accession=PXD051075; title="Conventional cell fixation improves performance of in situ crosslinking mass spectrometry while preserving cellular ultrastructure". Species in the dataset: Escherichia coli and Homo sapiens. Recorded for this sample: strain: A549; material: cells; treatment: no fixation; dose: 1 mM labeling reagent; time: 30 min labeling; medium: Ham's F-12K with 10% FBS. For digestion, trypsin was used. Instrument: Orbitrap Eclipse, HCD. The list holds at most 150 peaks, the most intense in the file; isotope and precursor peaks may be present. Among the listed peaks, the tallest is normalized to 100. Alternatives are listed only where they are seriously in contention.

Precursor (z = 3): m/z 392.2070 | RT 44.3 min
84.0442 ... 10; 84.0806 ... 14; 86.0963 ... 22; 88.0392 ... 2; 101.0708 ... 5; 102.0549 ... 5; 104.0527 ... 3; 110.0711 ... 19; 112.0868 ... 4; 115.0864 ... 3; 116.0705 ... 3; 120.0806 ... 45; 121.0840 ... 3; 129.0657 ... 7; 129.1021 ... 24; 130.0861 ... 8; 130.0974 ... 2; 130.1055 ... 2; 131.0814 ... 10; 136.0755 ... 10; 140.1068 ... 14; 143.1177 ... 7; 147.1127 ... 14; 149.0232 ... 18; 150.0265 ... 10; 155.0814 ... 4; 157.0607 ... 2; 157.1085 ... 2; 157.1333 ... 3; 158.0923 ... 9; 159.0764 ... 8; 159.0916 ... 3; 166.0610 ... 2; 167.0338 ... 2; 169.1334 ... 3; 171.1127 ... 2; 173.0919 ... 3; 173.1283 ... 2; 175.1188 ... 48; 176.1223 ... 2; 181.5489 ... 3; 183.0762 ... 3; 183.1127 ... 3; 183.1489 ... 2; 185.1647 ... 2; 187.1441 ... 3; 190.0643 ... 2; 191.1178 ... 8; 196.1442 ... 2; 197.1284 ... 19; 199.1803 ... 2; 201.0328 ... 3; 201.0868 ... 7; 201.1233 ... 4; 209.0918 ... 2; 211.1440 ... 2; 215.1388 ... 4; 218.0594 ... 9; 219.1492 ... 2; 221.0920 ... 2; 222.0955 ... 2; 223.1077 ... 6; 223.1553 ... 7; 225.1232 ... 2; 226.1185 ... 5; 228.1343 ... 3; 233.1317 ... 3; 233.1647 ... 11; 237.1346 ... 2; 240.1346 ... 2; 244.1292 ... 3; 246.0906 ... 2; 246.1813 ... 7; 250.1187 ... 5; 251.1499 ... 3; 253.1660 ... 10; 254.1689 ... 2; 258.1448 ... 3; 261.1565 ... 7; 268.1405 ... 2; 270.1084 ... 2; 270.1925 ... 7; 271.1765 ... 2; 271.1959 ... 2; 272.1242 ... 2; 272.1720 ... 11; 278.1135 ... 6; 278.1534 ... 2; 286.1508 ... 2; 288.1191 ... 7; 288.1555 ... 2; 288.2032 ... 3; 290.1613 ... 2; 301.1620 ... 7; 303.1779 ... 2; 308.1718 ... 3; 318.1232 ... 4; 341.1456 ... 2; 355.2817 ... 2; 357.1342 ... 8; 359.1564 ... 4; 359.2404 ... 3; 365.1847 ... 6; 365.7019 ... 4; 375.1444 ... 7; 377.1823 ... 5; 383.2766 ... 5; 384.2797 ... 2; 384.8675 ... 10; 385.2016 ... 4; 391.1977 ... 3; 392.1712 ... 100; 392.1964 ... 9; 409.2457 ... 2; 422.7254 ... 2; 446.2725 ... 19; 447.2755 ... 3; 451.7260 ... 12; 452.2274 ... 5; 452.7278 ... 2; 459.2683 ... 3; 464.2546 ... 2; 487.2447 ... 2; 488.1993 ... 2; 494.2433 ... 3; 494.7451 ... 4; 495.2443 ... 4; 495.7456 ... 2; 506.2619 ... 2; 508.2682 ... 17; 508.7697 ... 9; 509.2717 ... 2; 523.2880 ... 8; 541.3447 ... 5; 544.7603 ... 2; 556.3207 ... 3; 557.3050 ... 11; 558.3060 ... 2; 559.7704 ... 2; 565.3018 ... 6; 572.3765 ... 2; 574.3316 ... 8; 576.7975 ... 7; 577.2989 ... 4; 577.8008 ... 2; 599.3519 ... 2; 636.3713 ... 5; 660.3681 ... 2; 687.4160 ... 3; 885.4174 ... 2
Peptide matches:
  SAEAELQSK(prop)R [90%]
Chemical formula: C48H83N15O19
Precursor error: +0.2 ppm
Cleavages seen: 8 of 9
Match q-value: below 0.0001
Protein's organism: Homo sapiens
Annotation: {"175.1188": "y1", "86.0963": "Imm-L/I", "446.2725": "y3", "557.3050": "y4-17", "84.0442": "Imm-E-18", "131.0814": "a2", "158.0923": "y1-17", "159.0764": "b2", "574.3316": "y4", "288.1191": "b3", "101.0708": "Imm-Q", "102.0549": "Imm-E", "112.0868": "Imm-R-17", "359.1564": "b4", "447.2755": "y3 isotope", "359.2404": "y2", "556.3207": "y4-18", "687.4160": "y5", "270.1084": "b3-18", "176.1223": "y1 isotope", "558.3060": "y4-17 isotope", "157.1085": "y1-18", "272.1242": "int(AEA)", "488.1993": "b5", "341.1456": "b4-18"}